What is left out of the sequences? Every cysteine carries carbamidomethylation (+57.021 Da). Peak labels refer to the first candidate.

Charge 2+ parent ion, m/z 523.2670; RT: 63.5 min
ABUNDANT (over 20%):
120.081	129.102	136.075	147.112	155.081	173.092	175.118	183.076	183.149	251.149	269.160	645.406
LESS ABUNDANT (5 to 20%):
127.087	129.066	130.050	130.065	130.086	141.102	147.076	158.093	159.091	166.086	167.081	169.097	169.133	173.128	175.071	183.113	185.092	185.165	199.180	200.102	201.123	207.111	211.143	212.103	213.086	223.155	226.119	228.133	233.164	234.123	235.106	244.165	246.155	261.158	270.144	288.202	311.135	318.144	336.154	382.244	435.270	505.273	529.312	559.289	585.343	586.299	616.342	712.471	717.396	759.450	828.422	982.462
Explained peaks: Imm-F (120.081), a2 (173.092), b2-H2O (183.076), y2-H2O (251.149), y2 (269.160), b3-H2O (311.135), internal TSF-H2O (318.144), internal TSF (336.154), y3 (382.244), y4 (529.312), y5 (616.342), y6 (717.396), y7-NH3 (828.422)
Putative IDs:
1. EAQTSFLHL: 0.99
Modifications: none
Calculated mass: 1044.5240 Da
Cleavages seen: 5 of 8
Source protein: ATP-dependent RNA helicase DDX1 (Ddx1, Q91VR5)
Protein's organism: Mus musculus
Measured neutral mass: 1044.519 Da

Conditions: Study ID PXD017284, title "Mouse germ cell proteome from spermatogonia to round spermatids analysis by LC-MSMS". Sample: Mus musculus. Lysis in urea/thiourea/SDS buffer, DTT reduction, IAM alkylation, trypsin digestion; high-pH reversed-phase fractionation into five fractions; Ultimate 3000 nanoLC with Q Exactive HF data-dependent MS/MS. Experimental condition: material: male germ cells; fraction: fraction 5. Cleavage enzyme: trypsin. Mass spectrometer Q Exactive HF, fragmentation HCD.